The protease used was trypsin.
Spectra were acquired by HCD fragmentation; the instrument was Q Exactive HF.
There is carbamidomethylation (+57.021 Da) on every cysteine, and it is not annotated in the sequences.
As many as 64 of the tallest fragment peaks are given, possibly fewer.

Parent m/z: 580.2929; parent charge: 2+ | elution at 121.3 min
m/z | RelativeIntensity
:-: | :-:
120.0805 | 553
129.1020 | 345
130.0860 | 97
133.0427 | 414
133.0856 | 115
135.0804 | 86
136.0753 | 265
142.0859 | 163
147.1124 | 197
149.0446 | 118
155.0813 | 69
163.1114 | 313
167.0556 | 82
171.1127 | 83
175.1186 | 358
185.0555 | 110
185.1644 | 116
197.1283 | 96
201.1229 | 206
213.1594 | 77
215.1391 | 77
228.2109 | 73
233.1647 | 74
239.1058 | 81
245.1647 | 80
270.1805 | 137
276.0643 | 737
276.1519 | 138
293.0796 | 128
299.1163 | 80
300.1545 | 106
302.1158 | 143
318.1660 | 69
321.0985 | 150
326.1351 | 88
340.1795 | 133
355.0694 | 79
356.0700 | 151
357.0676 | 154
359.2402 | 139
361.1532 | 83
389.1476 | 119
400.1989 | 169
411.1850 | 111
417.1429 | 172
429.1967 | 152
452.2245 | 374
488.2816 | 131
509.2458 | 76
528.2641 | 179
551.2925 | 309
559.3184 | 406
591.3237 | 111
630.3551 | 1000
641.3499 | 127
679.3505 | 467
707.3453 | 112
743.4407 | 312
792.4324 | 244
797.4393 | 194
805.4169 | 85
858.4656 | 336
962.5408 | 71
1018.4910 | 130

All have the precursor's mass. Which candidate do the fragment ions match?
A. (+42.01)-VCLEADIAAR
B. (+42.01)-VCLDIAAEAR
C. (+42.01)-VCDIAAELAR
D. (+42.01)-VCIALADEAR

Choose C, (+42.01)-VCDIAAELAR.

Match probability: 90%
Annotated peaks:
immonium C(cam)	133.0427
b1	142.0859
y1	175.1186
internal-DIA	300.1545
b2	302.1158
y3	359.2402
a3	389.1476
b3	417.1429
y4	488.2816
y5	559.3184
y6	630.3551
y7	743.4407
y8	858.4656
y9	1018.4910